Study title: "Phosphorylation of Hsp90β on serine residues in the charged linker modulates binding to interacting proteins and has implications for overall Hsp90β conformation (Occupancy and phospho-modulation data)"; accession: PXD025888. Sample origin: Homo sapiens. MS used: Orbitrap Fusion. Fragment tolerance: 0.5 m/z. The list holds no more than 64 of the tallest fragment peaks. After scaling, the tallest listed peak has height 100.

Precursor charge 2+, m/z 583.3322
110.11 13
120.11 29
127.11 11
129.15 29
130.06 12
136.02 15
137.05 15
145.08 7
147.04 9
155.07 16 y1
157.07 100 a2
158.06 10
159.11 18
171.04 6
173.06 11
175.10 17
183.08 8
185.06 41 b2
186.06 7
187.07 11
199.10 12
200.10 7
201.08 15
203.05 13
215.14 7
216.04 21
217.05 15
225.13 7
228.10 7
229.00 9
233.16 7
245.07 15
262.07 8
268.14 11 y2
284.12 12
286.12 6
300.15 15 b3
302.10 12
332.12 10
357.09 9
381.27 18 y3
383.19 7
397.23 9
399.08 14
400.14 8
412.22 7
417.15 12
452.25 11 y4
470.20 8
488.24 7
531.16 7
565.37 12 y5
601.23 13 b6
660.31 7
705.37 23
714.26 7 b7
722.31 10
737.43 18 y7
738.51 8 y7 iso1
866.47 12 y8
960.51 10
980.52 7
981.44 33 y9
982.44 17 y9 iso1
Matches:
- ALDEGDIALLK[Label:13C(6)15N(2)] [0.99]
PTMs: a heavy SILAC label on K11 | Theoretical neutral mass: 1164.6482 Da | Error: +1.5 ppm | Share of listed intensity explained: 37% | Bonds covered: 8 of 10 | Protein: 26S proteasome regulatory subunit 7 (PSMC2, P35998) | Taxon: Homo sapiens | Measured neutral mass: 1164.650 Da